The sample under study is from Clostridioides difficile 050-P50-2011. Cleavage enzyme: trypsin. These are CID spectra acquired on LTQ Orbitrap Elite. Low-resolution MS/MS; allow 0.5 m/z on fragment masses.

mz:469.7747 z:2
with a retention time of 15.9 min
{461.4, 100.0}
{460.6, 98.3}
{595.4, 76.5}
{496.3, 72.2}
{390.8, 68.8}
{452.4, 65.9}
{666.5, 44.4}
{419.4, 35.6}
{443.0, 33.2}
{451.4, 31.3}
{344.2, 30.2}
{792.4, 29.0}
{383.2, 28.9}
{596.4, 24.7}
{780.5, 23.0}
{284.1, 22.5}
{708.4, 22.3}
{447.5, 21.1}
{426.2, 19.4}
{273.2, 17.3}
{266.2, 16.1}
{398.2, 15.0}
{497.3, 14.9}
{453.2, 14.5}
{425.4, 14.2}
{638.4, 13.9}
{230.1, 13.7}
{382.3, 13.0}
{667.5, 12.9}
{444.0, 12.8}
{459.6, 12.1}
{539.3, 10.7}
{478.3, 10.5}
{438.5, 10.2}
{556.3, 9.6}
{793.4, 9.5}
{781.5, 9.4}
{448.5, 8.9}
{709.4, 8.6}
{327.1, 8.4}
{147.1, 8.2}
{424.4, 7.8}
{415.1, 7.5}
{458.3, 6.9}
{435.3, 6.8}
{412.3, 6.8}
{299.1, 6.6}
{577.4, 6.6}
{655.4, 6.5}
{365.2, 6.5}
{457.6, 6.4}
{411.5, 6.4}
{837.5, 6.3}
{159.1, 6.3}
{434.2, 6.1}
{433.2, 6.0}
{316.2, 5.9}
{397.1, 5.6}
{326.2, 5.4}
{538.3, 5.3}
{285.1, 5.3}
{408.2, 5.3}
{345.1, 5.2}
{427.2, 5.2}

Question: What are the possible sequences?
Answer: TGNAVLVHK
Match confidence: 99%

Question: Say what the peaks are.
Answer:
mz,ion
147.1,y1
159.1,b2
266.2,y2-18
273.2,b3
284.1,y2
316.2,a4
326.2,b4-18
327.1,b4-17
344.2,b4
365.2,y3-18
383.2,y3
390.8,y7^2+
419.4,y8^2+
426.2,b5-17
427.2,b5-17 iso1
460.6,prec-18^2+
478.3,y4-18
496.3,y4
497.3,y4 iso1
538.3,b6-18
539.3,b6-17
556.3,b6
577.4,y5-18
595.4,y5
596.4,y5 iso1
638.4,b7-17
655.4,b7
666.5,y6
667.5,y6 iso1
780.5,y7
781.5,y7 iso1
792.4,b8
793.4,b8 iso1
837.5,y8